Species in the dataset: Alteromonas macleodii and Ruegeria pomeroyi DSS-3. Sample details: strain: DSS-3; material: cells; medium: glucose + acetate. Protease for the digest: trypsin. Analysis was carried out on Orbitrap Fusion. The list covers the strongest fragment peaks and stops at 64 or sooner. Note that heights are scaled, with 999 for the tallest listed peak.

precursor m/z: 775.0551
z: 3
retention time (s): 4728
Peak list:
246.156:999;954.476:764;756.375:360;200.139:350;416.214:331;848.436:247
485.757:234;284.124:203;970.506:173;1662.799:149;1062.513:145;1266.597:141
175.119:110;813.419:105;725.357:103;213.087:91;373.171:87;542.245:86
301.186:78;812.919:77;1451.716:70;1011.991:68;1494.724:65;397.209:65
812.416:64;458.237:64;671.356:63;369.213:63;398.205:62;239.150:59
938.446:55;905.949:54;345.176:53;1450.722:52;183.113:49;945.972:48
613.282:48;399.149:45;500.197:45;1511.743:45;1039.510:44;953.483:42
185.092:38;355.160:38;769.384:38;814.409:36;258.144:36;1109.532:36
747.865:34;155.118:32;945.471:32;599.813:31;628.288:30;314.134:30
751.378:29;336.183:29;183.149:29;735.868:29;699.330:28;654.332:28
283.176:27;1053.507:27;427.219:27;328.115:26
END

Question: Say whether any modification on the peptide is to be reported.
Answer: No.

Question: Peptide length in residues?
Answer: A total of 22 residues.

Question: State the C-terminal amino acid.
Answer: R, arginine.

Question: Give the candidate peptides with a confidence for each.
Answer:
1. AKTDPDALPSEIDGLEGRPDAR [high, 99%]

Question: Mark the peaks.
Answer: y1 at 175.119 | b2-17 at 183.113 | internal PS at 185.092 | b2 at 200.139 | internal DP at 213.087 | y2 at 246.156 | b3-18 at 283.176 | internal PDA at 284.124 | b3 at 301.186 | internal TDP at 314.134 | internal DPD at 328.115 | y6(2+) at 336.183 | internal KTD at 345.176 | internal ALPS at 369.213 | internal PDAL at 397.209 | b4-18 at 398.205 | internal DPDA at 399.149 | b4 at 416.214 | internal LPSE at 427.219 | y4 at 458.237 | y9(2+) at 485.757 | internal PSEID at 542.245 | y11(2+) at 599.813 | b6 at 628.288 | y6-17 at 654.332 | y6 at 671.356 | b7 at 699.330 | y14-17(2+) at 747.865 | y21(3+) at 751.378 | y14(2+) at 756.375 | precursor-17(3+) at 769.384 | b8 at 812.416 | y15(2+) at 812.919 | y15(2+)+i at 813.419 | y16(2+) at 848.436 | y17(2+) at 905.949 | y18-18(2+) at 945.471 | y18-18(2+)+i at 945.972 | y9-17 at 953.483 | y18(2+) at 954.476 | y9 at 970.506 | y19(2+) at 1011.991 | b20(2+) at 1039.510 | y20-18(2+) at 1053.507 | y20(2+) at 1062.513 | y14-17 at 1494.724 | y14 at 1511.743